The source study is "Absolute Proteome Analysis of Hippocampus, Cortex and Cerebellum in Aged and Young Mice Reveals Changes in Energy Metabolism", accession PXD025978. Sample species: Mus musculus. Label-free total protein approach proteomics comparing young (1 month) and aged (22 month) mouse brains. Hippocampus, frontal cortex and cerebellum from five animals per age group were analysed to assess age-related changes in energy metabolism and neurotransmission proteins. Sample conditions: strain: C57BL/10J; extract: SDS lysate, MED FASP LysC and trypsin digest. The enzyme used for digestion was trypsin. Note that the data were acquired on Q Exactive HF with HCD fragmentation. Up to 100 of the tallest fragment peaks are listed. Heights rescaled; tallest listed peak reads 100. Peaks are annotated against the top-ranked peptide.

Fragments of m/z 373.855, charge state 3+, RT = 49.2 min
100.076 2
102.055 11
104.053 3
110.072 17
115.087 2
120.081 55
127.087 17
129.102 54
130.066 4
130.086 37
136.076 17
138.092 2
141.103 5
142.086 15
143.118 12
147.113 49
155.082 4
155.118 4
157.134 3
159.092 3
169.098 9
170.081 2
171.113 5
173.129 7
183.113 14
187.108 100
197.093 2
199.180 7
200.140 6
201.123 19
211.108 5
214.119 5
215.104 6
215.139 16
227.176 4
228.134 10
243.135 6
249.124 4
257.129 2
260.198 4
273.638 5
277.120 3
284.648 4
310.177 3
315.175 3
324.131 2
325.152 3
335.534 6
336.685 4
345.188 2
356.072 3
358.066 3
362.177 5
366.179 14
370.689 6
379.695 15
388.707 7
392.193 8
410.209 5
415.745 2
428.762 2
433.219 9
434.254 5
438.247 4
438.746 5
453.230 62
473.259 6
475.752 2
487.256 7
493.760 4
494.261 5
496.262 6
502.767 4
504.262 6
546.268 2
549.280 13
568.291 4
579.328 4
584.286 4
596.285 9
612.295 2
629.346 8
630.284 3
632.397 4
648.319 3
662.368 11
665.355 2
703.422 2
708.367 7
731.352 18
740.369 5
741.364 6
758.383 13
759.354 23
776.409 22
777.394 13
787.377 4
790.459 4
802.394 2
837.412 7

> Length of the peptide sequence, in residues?
8 amino acid residues.

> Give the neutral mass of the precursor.
1118.543 Da, obtained as 3 × (m/z − 1.00728).

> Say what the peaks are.
- 147.113: y1
- 310.177: y2
- 629.346: y4
- 315.175: y4^2
- 758.383: y5
- 379.695: y5^2
- 453.230: y6^2
- 502.767: y7^2
- 215.104: b2
- 362.177: b3
- 129.102: y1-H2O
- 130.086: y1-NH3
- 740.369: y5-H2O
- 741.364: y5-NH3
- 370.689: y5-H2O^2
- 493.760: y7-H2O^2
- 197.093: b2-H2O
- 630.284: b5-NH3
- 187.108: a2
- 249.124: FE-CO internal
- 277.120: FE internal
- 433.219: FER internal
- 596.285: FERY internal
- 102.055: immonium E
- 120.081: immonium F
- 136.076: immonium Y
- 494.261: y7-H2O^2 iso1

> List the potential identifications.
DVFERYYK (confident, 99%)

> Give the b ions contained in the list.
b2 and b3.

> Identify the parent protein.
Cullin-3 (Cul3, Q9JLV5), residues 426 to 433 (not unique: other genes encoding it, 1).

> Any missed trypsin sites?
The peptide has 1, after R5.